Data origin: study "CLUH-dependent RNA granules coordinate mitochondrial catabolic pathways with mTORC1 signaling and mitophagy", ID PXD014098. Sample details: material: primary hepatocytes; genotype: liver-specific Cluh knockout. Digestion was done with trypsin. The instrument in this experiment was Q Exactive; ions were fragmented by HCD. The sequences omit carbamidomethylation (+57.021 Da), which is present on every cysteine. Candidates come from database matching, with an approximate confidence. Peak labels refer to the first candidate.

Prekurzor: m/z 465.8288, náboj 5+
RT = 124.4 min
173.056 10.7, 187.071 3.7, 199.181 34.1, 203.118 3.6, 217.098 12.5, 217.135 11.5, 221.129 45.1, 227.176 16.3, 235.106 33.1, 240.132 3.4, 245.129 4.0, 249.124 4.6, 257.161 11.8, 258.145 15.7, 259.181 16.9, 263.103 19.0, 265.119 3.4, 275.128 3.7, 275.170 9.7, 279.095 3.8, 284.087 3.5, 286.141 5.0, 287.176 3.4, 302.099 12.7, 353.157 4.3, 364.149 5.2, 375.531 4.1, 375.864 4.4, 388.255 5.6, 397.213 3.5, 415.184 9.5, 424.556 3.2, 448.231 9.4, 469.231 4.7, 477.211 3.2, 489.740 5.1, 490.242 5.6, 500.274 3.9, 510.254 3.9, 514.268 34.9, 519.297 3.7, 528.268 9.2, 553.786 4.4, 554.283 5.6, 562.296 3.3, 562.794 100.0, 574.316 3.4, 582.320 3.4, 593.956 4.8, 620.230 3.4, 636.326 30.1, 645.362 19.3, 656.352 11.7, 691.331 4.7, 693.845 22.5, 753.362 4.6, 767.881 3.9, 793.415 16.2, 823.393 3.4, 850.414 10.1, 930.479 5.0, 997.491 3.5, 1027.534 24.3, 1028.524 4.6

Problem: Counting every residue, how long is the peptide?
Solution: 19 residues in total.

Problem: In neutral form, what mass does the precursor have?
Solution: Applying (m/z − 1.00728) × 5 yields 2324.108 Da.

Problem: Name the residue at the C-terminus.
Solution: That is lysine (K).

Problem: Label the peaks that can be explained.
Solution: 173.056 is GD internal, 199.181 is a2, 217.135 is FP-CO internal, 221.129 is TF-CO internal, 227.176 is b2, 235.106 is FD-CO internal, 245.129 is FP internal, 249.124 is TF internal, 257.161 is y2-H2O, 258.145 is y2-NH3, 263.103 is FD internal, 265.119 is YT internal, 275.128 is HH internal, 275.170 is y2, 284.087 is GDE-H2O internal, 286.141 is LGD internal, 302.099 is GDE internal, 364.149 is TFD internal, 375.531 is y9^3, 375.864 is y9^3 isotope, 388.255 is y3, 397.213 is y6^2, 415.184 is LGDE internal, 424.556 is y10^3, 469.231 is PPHH internal, 500.274 is a5, 510.254 is b5-H2O, 514.268 is y8^2, 519.297 is y4, 528.268 is b5, 554.283 is y9-NH3^2, 562.794 is y9^2, 636.326 is y10^2, 656.352 is y5, 691.331 is b6, 693.845 is y11^2, 753.362 is PHHHMI internal, 793.415 is y6, 930.479 is y7, 1027.534 is y8

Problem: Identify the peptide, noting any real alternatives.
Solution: LLGDEYTFDFPPHHHMIQK (confident, 99%)

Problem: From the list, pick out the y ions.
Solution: y2, y3, y4, y5, y6, y7, y8, y9, y10 and y11.

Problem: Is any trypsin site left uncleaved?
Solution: The peptide contains none.

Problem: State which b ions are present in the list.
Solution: b2, b5 and b6.